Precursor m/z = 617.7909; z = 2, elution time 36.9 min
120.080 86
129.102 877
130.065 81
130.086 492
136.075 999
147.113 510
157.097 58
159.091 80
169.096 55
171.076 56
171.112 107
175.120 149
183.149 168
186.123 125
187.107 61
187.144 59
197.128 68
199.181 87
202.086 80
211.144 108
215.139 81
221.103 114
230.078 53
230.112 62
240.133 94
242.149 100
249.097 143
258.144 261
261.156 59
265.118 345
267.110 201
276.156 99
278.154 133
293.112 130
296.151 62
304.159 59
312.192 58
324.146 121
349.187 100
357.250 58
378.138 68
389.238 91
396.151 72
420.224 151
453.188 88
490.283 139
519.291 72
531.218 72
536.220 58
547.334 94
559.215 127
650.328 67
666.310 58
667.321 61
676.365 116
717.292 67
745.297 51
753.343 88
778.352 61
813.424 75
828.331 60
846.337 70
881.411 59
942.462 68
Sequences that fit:
- YEEHWTLEK	0.99
Molecular formula: C57H79N13O18
Theoretical neutral mass: 1233.5666 Da
Share of listed intensity explained: 66%
Bonds covered: 7 of 8
From protein: Phenylalanine--tRNA ligase beta subunit (pheT, B4ETL1)
Protein positions: 601-609
Organism: Proteus mirabilis
Fragment matches: 129.102 y1-H2O | 130.086 y1-NH3 | 136.075 immonium Y | 147.113 y1 | 159.091 immonium W | 187.144 internal-TL-CO | 197.128 internal-TL-H2O | 215.139 internal-TL | 249.097 internal-EH-H2O | 258.144 y2-H2O | 265.118 a2 | 267.110 internal-EH | 276.156 y2 | 293.112 b2 | 296.151 internal-HW-CO | 324.146 internal-HW | 378.138 internal-EEH-H2O | 389.238 y3 | 396.151 internal-EEH | 453.188 internal-EHW | 490.283 y4 | 531.218 a4 | 559.215 b4 | 676.365 y5 | 745.297 b5 | 813.424 y6 | 828.331 b6-H2O | 846.337 b6 | 942.462 y7

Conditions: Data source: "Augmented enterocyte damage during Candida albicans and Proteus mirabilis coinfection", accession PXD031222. The study covers Candida albicans and Proteus mirabilis HI4320. Peptides were generated by digestion with trypsin. The mass spectrometer used for acquisition was Q Exactive HF.